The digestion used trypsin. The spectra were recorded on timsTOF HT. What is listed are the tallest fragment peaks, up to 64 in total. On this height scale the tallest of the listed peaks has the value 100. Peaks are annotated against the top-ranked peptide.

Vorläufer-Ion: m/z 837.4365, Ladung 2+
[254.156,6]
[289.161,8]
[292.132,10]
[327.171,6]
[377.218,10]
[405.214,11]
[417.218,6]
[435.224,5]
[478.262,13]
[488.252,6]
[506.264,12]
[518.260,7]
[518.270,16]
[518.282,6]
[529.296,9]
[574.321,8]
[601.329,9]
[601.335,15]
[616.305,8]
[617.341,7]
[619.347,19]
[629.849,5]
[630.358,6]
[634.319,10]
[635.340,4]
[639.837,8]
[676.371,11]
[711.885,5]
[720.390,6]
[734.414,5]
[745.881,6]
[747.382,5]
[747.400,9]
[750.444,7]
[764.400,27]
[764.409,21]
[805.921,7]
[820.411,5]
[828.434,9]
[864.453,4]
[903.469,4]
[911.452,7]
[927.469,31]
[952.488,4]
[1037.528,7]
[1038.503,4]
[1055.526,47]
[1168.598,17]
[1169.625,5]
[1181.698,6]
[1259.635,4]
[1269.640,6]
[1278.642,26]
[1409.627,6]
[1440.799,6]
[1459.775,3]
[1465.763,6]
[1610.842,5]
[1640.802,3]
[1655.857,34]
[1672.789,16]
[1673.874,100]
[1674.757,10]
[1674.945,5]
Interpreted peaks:
289.161  y2 +NR
417.218  y3 +Q
518.270  y4 +T
617.341  y5 +V
764.409  y6 +F
927.469  y7 +Y
1055.526  y8 +Q
1168.598  y9 +I
1269.640  y10 +T
635.340  y10++
720.390  y12++ +GL
292.132  b3 +AYG
405.214  b4 +L
506.264  b5 +T
619.347  b6 +I
747.400  b7 +Q
747.382  y6-NH3
1037.528  y8-H2O
1038.503  y8-NH3
711.885  y12-NH3++
488.252  b5-H2O
601.335  b6-H2O
377.218  a4
828.434  precursor-H2O++
1673.874  precursor
435.224  int YGLT
Peptide matches:
* AYGLTIQYFVTQNR | almost certain
Modifications: none
Formula: C77H116N20O22
Theoretical neutral mass: 1672.8573 Da
Precursor mass error: +0.7 ppm
Backbone bonds with an ion: 11 of 13
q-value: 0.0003
Order not shown by the fragments: A1-Y2, N13-R14